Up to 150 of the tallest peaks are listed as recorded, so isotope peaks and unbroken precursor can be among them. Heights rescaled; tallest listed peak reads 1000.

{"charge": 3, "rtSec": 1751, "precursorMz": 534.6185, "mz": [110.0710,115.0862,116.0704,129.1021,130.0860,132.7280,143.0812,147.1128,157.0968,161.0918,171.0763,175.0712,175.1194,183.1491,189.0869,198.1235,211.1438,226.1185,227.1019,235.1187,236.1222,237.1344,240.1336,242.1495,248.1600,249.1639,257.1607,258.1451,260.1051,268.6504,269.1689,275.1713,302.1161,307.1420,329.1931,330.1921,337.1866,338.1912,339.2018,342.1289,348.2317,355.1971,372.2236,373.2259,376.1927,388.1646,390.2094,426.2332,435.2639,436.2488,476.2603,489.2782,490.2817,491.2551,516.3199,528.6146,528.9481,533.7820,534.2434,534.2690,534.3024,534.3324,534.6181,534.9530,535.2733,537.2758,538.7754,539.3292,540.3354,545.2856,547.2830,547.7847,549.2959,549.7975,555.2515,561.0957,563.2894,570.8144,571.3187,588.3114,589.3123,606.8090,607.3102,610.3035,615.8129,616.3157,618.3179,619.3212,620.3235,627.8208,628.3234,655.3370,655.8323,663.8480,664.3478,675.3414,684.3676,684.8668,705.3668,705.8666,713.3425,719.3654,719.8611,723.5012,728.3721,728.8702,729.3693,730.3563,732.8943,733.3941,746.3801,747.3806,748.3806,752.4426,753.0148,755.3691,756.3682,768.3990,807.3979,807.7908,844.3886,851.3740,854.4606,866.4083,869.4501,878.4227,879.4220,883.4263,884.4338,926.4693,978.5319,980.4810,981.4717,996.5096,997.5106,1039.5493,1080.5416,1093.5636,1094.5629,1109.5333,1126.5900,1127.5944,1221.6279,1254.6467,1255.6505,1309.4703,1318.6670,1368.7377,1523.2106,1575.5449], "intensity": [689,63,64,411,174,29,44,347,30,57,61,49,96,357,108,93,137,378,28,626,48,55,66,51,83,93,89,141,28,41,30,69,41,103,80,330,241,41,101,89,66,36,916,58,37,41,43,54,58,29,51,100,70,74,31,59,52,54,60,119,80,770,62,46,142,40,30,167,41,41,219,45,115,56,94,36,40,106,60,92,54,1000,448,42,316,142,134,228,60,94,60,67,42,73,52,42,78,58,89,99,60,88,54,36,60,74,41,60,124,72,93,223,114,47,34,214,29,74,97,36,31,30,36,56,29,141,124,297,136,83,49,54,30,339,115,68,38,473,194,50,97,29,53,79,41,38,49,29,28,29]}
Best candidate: HPLQSLGRPEDPQK, 99%
PTMs: none | Formula: C69H112N22O22 | Theoretical neutral mass: 1600.8322 Da | Taxon: Homo sapiens | Observed mass: 1600.834 Da | Stretches of unproven order: P9-D11
Assignments:
  110.07 immonium H
  129.10 y1-18
  130.09 y1-17
  147.11 y1
  183.15 int. PL-28
  198.12 int. PQ-28
  211.14 int. PL
  226.12 int. PQ
  227.10 int. PE
  235.12 b2
  236.12 b2 isotope
  242.15 int. LQ
  257.16 y2-18
  258.15 y2-17
  275.17 y2
  330.19 b3-18
  339.20 int. PLQ
  342.13 int. PED
  355.20 y3-17
  372.22 y3
  373.23 y3 isotope
  426.23 int. PLQS
  436.25 b8-18^2
  476.26 b4
  528.61 p-18^3
  528.95 p-18^3 isotope
  534.62 p^3
  534.95 p^3 isotope
  545.29 b5-18
  549.30 b10-18^2
  549.80 b10-18^2 isotope
  563.29 b5
  606.81 b11-18^2
  607.31 b11-18^2 isotope
  615.81 b11^2
  616.32 b11^2 isotope
  619.32 y11-17^2
  627.82 y11^2
  628.32 y11^2 isotope
  655.34 b12-18^2
  684.37 y12^2
  684.87 y12^2 isotope
  713.34 y6
  719.37 b13-18^2
  719.86 b13-18^2 isotope
  728.37 b13^2
  728.87 b13^2 isotope
  729.37 b13^2 2nd isotope
  732.89 y13^2
  733.39 y13^2 isotope
  869.45 y7
  926.47 y8
  1039.55 y9
  1126.59 y10
  1127.59 y10 isotope
  1254.65 y11
  1255.65 y11 isotope

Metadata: In terms of species, the sample is from Homo sapiens. Protease: trypsin. Precursors were fragmented using HCD.